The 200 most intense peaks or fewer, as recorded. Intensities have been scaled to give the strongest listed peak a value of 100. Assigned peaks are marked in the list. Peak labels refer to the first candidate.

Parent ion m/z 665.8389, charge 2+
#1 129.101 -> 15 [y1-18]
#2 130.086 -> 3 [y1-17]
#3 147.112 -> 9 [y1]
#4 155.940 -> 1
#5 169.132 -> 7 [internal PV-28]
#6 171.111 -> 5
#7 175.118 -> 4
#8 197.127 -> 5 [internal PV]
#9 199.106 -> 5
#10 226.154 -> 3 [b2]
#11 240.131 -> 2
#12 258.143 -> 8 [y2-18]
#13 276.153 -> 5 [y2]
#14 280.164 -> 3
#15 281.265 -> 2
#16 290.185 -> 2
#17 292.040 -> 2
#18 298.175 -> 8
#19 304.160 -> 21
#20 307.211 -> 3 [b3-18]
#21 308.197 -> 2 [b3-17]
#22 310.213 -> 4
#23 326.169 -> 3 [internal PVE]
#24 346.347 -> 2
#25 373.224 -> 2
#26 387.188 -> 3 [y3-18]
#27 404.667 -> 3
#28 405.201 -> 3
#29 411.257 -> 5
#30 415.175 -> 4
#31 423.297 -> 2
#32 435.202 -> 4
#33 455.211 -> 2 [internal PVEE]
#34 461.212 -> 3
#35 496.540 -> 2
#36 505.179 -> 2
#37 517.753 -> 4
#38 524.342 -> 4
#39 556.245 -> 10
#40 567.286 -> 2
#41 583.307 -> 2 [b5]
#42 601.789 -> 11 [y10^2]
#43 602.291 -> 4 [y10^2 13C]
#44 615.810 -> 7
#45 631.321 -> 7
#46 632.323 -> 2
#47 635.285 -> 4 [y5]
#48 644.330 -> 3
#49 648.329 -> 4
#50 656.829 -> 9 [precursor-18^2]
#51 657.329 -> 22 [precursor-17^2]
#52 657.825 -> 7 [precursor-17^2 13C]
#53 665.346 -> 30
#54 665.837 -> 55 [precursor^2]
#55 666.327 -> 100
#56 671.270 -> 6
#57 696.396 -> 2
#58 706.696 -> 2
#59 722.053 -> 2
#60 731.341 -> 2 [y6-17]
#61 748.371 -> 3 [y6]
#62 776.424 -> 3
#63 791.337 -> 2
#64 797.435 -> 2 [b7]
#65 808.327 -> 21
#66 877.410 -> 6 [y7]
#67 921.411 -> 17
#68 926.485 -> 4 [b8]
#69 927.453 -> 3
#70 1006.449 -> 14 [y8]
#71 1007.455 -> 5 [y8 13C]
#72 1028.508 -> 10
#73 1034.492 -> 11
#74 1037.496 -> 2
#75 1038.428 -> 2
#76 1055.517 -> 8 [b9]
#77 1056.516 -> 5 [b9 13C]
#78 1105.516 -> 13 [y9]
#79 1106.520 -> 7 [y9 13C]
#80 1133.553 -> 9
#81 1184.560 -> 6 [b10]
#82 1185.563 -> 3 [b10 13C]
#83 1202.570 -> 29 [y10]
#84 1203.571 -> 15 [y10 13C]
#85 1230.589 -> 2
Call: KPVEELTEEEK
Posterior probability: 0.99
Mods: none | Molecular formula: C57H95N13O23 | Calculated monoisotopic mass: 1329.6664 Da | Error: -2.3 ppm | Matched intensity: 46% | Source protein: Small ribosomal subunit protein uS7m (MRPS7, Q9Y2R9) | Residues: 53-63 | Taxon: Homo sapiens

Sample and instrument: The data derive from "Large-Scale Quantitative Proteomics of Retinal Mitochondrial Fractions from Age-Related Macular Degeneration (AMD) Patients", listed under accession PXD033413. organism=Homo sapiens. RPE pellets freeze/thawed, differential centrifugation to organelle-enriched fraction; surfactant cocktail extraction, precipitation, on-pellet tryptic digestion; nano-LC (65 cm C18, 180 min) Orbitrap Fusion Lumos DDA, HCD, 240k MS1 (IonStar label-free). Recorded for this sample: material: retinal pigment epithelium, organelle-enriched fraction; clinical group: no AMD (Minnesota Grading System stage 1). Peptides were produced with trypsin as the protease. The spectra were recorded on Orbitrap Fusion Lumos.